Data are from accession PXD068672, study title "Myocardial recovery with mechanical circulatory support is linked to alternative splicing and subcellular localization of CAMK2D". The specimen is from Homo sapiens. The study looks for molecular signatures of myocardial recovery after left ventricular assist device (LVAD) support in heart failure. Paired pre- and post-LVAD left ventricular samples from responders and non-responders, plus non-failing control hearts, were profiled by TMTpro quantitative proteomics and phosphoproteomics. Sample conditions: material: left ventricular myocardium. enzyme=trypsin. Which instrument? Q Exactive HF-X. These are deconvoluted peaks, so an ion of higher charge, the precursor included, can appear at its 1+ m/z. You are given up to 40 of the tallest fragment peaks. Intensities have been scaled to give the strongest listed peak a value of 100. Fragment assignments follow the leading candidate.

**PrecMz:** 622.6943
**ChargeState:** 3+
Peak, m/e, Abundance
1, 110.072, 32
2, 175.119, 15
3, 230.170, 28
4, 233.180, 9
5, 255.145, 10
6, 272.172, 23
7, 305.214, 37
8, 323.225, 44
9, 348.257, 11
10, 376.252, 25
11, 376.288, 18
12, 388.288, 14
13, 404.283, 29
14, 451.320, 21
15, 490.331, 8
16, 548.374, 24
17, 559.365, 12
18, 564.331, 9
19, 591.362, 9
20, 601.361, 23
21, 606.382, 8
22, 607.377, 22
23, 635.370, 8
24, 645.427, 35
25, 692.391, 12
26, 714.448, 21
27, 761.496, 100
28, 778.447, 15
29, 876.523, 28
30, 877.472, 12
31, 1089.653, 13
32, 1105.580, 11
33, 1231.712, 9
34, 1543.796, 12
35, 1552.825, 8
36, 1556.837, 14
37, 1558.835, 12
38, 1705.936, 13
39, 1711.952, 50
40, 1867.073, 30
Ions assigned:
175.119,y1
1231.712,y10
376.252,b1
635.370,b4
692.391,b5
348.257,a1
607.377,a4
305.214,whole tag
Shortlist:
- [+304.2071]-ASATGAGPAAAEK[+304.2071]R (confidence 90%)
Mods: a TMTpro tag on the N-terminus and a TMTpro tag on K13; Theoretical neutral mass: 1865.0616 Da; Explained intensity: 17%; Cleavages seen: 4 of 13; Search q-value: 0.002; From protein: Potassium/sodium hyperpolarization-activated cyclic nucleotide-gated channel 1 (HCN1, O60741); Protein positions: 25-38; Organism: Homo sapiens; Order not shown by the fragments: S2-T4, A6-K13